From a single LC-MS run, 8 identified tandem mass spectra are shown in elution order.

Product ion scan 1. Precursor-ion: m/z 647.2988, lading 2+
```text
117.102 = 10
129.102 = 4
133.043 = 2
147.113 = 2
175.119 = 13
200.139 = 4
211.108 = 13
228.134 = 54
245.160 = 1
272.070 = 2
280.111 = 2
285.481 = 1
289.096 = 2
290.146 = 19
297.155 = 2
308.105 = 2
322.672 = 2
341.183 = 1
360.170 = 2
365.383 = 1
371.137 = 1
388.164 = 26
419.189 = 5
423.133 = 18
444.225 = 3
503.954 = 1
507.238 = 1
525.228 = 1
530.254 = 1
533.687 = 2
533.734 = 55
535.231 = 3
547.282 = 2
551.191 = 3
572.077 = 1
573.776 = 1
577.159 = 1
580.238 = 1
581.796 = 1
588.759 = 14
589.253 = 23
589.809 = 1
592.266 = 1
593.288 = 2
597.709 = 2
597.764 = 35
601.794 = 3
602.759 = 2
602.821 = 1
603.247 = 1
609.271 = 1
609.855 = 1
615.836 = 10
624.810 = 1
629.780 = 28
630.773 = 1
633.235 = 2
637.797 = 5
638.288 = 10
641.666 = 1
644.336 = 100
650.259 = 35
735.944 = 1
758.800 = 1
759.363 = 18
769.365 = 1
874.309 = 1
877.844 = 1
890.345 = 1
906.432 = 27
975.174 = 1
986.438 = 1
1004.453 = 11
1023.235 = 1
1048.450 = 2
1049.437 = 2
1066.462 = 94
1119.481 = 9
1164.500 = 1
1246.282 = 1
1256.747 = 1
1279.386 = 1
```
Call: VQC[+57.0215]FDPKEDR
Estimated confidence: 99%
Stretches of unproven order: none
Explained peaks: 644.336 -> y5, 1066.462 -> y8, 533.734 -> y8^2+, 228.134 -> b2, 650.259 -> b5, 597.764 -> y9^2+, 906.432 -> y7, 388.164 -> b3, 589.253 -> y9-NH3^2+, 290.146 -> y2, 423.133 -> int(C[+57.0215]FD), 759.363 -> y6, 588.759 -> y9-H2O^2+, 211.108 -> b2-NH3, 175.119 -> y1, 1004.453 -> b8, 638.288 -> parent-H2O^2+, 1119.481 -> b9, 419.189 -> y3, 200.139 -> a2, 551.191 -> int(QC[+57.0215]FD), 535.231 -> b4, 1049.437 -> y8-NH3, 633.235 -> b5-NH3, 133.043 -> imm. C(cam), 322.672 -> y5^2+, 280.111 -> int(C[+57.0215]F-CO), 547.282 -> y4, 360.170 -> a3, 1048.450 -> y8-H2O, 308.105 -> int(C[+57.0215]F), 289.096 -> int(QC[+57.0215]), 986.438 -> b8-H2O, 507.238 -> a4, 341.183 -> int(DPK), 371.137 -> b3-NH3, 530.254 -> y4-NH3

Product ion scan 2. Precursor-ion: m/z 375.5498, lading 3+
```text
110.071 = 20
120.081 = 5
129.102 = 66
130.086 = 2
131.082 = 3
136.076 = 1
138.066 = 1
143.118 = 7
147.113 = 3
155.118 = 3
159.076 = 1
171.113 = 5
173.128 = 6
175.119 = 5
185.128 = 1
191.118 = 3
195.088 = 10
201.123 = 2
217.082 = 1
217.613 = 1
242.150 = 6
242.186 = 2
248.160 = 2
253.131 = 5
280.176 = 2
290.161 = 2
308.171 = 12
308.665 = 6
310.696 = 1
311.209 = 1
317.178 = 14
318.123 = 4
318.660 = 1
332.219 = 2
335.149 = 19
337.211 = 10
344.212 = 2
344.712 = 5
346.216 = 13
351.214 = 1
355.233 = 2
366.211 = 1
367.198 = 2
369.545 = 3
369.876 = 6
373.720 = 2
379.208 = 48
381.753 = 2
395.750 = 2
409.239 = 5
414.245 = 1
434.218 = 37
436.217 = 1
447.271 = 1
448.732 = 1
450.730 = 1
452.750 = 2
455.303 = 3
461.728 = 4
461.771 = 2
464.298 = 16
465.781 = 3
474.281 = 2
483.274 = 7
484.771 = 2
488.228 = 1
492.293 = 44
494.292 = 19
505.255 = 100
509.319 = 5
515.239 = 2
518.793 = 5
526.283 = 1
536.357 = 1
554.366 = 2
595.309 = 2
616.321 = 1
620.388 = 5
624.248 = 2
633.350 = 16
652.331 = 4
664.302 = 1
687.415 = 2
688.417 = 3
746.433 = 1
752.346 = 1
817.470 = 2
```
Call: HGIALKAVC[+57.0215]R
Estimated confidence: 99%
Stretches of unproven order: none
Explained peaks: 505.255 -> y4, 379.208 -> b4, 492.293 -> b5, 434.218 -> y3, 110.071 -> imm. H, 494.292 -> y9^2+, 335.149 -> y2, 464.298 -> a5, 633.350 -> y5, 317.178 -> y5^2+, 346.216 -> b7^2+, 308.171 -> b3, 195.088 -> b2, 337.211 -> b7-H2O^2+, 143.118 -> int(GI-CO), 369.876 -> parent-NH3^3+, 308.665 -> y5-NH3^2+, 242.150 -> int(GIA), 175.119 -> y1, 620.388 -> b6, 253.131 -> y4^2+, 409.239 -> y7^2+, 171.113 -> int(GI), 318.123 -> y2-NH3, 465.781 -> y8^2+, 369.545 -> parent-H2O^3+, 290.161 -> b3-H2O, 373.720 -> y6^2+, 395.750 -> b8^2+, 242.186 -> int(LK), 817.470 -> y7, 474.281 -> b5-H2O, 355.233 -> int(GIAL), 280.176 -> a3, 746.433 -> y6, 351.214 -> a4, 217.613 -> y3^2+, 488.228 -> y4-NH3, 310.696 -> b6^2+, 185.128 -> int(IA), 616.321 -> y5-NH3

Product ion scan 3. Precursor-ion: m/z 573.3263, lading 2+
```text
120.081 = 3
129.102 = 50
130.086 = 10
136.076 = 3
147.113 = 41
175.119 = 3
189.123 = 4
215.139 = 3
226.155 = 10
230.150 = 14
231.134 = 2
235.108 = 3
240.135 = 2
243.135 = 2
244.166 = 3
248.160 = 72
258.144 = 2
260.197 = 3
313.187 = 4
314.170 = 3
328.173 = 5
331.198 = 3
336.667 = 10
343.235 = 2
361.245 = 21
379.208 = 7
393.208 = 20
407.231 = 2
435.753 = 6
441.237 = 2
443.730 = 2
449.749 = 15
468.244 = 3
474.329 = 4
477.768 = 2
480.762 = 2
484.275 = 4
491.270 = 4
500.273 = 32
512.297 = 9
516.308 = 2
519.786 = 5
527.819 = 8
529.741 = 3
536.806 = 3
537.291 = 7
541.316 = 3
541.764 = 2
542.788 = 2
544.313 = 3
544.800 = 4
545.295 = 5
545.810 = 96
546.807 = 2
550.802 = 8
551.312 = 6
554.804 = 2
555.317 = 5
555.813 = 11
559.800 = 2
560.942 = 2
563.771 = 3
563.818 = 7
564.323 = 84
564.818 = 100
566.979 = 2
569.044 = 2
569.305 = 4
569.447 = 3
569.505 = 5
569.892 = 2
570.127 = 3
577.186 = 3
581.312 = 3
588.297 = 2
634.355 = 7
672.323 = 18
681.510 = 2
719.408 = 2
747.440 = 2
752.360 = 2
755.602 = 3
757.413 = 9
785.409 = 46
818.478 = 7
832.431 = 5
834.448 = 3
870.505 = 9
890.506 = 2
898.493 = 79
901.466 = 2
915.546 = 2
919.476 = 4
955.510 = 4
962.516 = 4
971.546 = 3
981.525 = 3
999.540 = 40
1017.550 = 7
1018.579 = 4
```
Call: NGRALC[+57.0215]ILTK
Estimated confidence: 99%
Stretches of unproven order: G2-R3
Explained peaks: 564.818 -> parent-NH3^2+, 564.323 -> parent-H2O^2+, 898.493 -> b8, 248.160 -> y2, 129.102 -> y1-H2O, 785.409 -> b7, 147.113 -> y1, 999.540 -> b9, 500.273 -> b9^2+, 361.245 -> y3, 393.208 -> b7^2+, 672.323 -> b6, 449.749 -> b8^2+, 230.150 -> y2-H2O, 336.667 -> b6^2+, 130.086 -> y1-NH3, 512.297 -> b5, 757.413 -> a7, 818.478 -> y7, 634.355 -> y5, 328.173 -> b3, 491.270 -> b9-H2O^2+, 474.329 -> y4, 971.546 -> a9, 981.525 -> b9-H2O, 215.139 -> int(LT), 516.308 -> y9^2+, 441.237 -> b8-NH3^2+, 747.440 -> y6, 343.235 -> y3-H2O, 231.134 -> y2-NH3

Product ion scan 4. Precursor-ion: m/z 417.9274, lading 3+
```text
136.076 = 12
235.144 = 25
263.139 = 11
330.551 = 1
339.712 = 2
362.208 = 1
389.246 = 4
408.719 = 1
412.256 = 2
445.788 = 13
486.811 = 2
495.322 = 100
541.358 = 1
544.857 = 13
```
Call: YVVLVHPLRR
Estimated confidence: 99%
Stretches of unproven order: P7-R10
Explained peaks: 495.322 -> y8^2+, 235.144 -> a2, 445.788 -> y7^2+, 544.857 -> y9^2+, 136.076 -> imm. Y, 263.139 -> b2, 389.246 -> y6^2+, 486.811 -> y8-NH3^2+, 412.256 -> parent-NH3^3+, 339.712 -> y5^2+, 362.208 -> b3, 541.358 -> y4, 330.551 -> y8^3+

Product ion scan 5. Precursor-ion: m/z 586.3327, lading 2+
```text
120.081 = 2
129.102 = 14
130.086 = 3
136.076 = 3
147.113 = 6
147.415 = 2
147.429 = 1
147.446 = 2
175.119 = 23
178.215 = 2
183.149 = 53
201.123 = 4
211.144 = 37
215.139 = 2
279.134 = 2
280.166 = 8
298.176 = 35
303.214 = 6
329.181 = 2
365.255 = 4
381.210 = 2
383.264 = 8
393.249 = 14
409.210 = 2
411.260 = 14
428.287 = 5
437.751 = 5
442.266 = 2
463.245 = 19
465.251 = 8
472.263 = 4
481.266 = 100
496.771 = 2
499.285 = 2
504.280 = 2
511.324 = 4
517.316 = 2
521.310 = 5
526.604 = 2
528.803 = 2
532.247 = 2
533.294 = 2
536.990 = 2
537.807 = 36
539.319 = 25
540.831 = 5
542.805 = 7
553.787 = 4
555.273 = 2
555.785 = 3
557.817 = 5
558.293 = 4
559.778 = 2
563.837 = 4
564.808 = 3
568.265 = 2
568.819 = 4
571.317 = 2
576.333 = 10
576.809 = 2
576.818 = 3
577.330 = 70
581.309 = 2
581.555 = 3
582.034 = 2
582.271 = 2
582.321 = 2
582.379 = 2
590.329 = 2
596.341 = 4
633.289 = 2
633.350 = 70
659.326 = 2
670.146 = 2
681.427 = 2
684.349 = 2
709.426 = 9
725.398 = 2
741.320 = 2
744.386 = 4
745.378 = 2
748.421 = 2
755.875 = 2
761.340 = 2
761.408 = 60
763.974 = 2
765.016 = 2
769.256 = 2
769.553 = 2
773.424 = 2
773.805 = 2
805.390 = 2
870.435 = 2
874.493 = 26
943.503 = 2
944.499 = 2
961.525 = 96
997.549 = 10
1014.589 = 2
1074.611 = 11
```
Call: PLSLQGIC[+57.0215]KR
Estimated confidence: 99%
Stretches of unproven order: none
Explained peaks: 481.266 -> y8^2+, 961.525 -> y8, 633.350 -> y5, 577.330 -> parent-H2O^2+, 761.408 -> y6, 183.149 -> a2, 211.144 -> b2, 537.807 -> y9^2+, 298.176 -> b3, 874.493 -> y7, 539.319 -> b5, 175.119 -> y1, 463.245 -> y3, 411.260 -> b4, 393.249 -> b4-H2O, 1074.611 -> y9, 997.549 -> b9, 576.333 -> y4, 709.426 -> b7, 280.166 -> b3-H2O, 383.264 -> a4, 303.214 -> y2, 437.751 -> y7^2+, 521.310 -> b5-H2O, 472.263 -> y8-H2O^2+, 511.324 -> a5, 596.341 -> b6, 201.123 -> int(LS), 744.386 -> y6-NH3, 329.181 -> int(SLQ), 442.266 -> int(LSLQ), 944.499 -> y8-NH3, 528.803 -> y9-H2O^2+, 381.210 -> y6^2+, 681.427 -> a7

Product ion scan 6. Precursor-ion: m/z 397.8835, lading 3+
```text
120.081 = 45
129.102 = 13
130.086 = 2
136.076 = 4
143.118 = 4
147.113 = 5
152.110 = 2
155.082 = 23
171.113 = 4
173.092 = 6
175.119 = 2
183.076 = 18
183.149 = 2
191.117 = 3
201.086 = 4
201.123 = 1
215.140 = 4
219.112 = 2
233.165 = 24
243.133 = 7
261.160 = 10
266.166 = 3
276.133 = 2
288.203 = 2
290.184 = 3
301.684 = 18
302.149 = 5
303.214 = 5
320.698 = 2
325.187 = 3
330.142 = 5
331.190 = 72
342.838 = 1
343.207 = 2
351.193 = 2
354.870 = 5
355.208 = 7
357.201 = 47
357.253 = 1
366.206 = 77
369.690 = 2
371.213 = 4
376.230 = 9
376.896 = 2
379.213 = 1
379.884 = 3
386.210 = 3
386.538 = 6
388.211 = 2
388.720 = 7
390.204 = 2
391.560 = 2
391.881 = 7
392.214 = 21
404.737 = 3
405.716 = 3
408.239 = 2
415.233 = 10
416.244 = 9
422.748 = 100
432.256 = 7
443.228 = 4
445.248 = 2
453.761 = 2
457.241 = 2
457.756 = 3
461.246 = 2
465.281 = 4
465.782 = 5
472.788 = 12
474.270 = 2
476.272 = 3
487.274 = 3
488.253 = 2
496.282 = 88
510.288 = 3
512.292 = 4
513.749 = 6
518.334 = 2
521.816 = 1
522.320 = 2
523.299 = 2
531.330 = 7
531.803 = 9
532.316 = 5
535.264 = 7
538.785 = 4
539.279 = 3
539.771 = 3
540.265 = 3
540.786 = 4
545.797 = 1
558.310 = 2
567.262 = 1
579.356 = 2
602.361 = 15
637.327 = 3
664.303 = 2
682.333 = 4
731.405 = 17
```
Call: EAFIEAVERK
Estimated confidence: 99%
Stretches of unproven order: none
Explained peaks: 422.748 -> y7^2+, 496.282 -> y8^2+, 366.206 -> y6^2+, 331.190 -> y8^3+, 357.201 -> y6-H2O^2+, 120.081 -> imm. F, 233.165 -> int(FI-CO), 183.076 -> b2-H2O, 301.684 -> y5^2+, 731.405 -> y6, 602.361 -> y5, 129.102 -> y1-H2O, 261.160 -> int(FI), 415.233 -> y3-NH3, 531.803 -> y9^2+, 432.256 -> y3, 243.133 -> int(IE), 391.881 -> parent-H2O^3+, 531.330 -> y4, 173.092 -> a2, 330.142 -> b3-H2O, 147.113 -> y1, 354.870 -> y9^3+, 303.214 -> y2, 171.113 -> int(AV), 215.140 -> int(IE-CO), 443.228 -> b4-H2O, 143.118 -> int(AV-CO), 201.086 -> b2, 191.117 -> int(AF-CO), 266.166 -> y4^2+, 487.274 -> y8-H2O^2+, 130.086 -> y1-NH3, 390.204 -> int(FIE), 152.110 -> y2^2+, 219.112 -> int(AF)

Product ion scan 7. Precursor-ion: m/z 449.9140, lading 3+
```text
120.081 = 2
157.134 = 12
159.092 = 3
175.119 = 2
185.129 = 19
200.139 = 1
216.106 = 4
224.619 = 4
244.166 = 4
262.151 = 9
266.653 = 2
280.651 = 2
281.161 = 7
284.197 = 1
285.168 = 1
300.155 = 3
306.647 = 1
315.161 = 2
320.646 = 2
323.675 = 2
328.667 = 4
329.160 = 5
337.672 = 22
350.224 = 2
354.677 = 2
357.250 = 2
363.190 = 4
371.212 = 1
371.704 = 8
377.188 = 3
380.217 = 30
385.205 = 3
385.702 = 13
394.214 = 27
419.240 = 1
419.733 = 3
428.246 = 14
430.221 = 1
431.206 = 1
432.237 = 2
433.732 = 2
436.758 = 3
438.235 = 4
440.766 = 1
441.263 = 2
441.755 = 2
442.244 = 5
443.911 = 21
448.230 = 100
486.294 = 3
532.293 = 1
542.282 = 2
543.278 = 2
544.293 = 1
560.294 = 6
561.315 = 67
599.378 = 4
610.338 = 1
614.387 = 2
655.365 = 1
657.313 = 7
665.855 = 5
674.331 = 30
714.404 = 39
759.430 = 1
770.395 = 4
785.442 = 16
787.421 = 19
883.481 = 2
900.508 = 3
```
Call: QRFQNLLWSR
Estimated confidence: 99%
Stretches of unproven order: none
Explained peaks: 448.230 -> y3, 561.315 -> y4, 674.331 -> b5, 394.214 -> b6^2+, 337.672 -> b5^2+, 443.911 -> parent-H2O^3+, 787.421 -> b6, 385.702 -> b6-NH3^2+, 262.151 -> y2, 281.161 -> y4^2+, 657.313 -> b5-NH3, 560.294 -> b4, 329.160 -> b5-NH3^2+, 442.244 -> b7-NH3^2+, 224.619 -> y3^2+, 770.395 -> b6-NH3, 216.106 -> y3-NH3^2+, 328.667 -> b5-H2O^2+, 900.508 -> b7, 159.092 -> imm. W, 385.205 -> b6-H2O^2+, 280.651 -> b4^2+, 175.119 -> y1, 120.081 -> imm. F, 883.481 -> b7-NH3, 441.755 -> b7-H2O^2+, 432.237 -> b3, 542.282 -> b4-H2O, 610.338 -> y9^2+, 285.168 -> b2, 759.430 -> a6, 431.206 -> y3-NH3, 544.293 -> y4-NH3, 430.221 -> y3-H2O, 532.293 -> y8^2+

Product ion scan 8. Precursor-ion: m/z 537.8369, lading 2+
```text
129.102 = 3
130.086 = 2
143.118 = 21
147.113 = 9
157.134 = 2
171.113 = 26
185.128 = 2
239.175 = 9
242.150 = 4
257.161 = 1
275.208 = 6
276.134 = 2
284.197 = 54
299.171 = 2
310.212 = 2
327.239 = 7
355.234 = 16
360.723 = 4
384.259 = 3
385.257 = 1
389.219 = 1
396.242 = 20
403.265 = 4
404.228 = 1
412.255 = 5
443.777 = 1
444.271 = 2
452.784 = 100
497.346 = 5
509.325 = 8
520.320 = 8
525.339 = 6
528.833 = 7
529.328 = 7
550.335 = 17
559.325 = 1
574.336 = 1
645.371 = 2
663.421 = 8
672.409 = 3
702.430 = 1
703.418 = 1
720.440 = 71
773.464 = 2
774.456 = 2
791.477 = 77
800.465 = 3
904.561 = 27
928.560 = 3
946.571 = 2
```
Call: GLLAGLFQKK
Estimated confidence: 99%
Stretches of unproven order: none
Explained peaks: 452.784 -> y8^2+, 791.477 -> y7, 720.440 -> y6, 284.197 -> b3, 904.561 -> y8, 171.113 -> b2, 143.118 -> a2, 396.242 -> y7^2+, 550.335 -> y4, 355.234 -> b4, 147.113 -> y1, 509.325 -> y9^2+, 663.421 -> y5, 528.833 -> parent-H2O^2+, 529.328 -> parent-NH3^2+, 327.239 -> a4, 275.208 -> y2, 525.339 -> b6, 412.255 -> b5, 497.346 -> a6, 242.150 -> int(LAG), 403.265 -> y3, 360.723 -> y6^2+, 928.560 -> b9, 672.409 -> b7, 129.102 -> y1-H2O, 800.465 -> b8, 384.259 -> a5, 185.128 -> int(LA), 444.271 -> y8-NH3^2+, 157.134 -> int(LA-CO), 276.134 -> int(FQ), 130.086 -> y1-NH3, 774.456 -> y7-NH3, 385.257 -> y3-H2O, 703.418 -> y6-NH3, 257.161 -> int(QK), 404.228 -> int(FQK), 389.219 -> int(LFQ)

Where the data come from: Sample details: run type: standard. MS/MS fragmentation: HCD. Source: synthetic peptides.